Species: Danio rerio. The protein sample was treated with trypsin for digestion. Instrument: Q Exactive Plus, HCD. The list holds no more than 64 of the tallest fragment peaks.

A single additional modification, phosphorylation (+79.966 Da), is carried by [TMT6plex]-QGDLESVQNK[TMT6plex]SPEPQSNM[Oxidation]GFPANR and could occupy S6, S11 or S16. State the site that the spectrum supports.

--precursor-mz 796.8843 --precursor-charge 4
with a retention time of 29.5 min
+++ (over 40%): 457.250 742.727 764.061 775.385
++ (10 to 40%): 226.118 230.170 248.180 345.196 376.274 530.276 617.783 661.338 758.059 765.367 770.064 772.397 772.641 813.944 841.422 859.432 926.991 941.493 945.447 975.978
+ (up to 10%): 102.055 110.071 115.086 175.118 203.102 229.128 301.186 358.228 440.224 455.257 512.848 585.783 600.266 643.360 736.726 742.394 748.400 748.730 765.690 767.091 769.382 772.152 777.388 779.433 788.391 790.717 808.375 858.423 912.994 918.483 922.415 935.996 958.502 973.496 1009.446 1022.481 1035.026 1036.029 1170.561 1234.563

Assigned site S11: [TMT6plex]-QGDLESVQNK[TMT6plex]S[Phospho]PEPQSNM[Oxidation]GFPANR. b10^2 at 779.433, b6 at 859.432 and b7 at 958.502 can be matched with the modification on S11, but not with it on S6. The evidence from y11^2 at 617.783, b13^2 at 975.978 and y9 at 1009.446 fits S11 and not S16.

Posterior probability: 99%
Matched peaks:
mz,ion
457.250,y4
926.991,b13-H3PO4^2
230.170,intact tag
617.783,y11^2
813.944,b11-H3PO4^2
772.397,b5
661.338,y6
859.432,b6
975.978,b13^2
530.276,b3
841.422,b6-H2O
945.447,y9-CH4SO
175.118,y1
1009.446,y9
643.360,b4
779.433,b10^2
958.502,b7
858.423,y8-CH4SO
102.055,imm(E)
1234.563,y11
1170.561,y11-CH4SO
229.128,y4^2
922.415,y8
585.783,y11-CH4SO^2
358.228,b1
808.375,y7
440.224,y4-NH3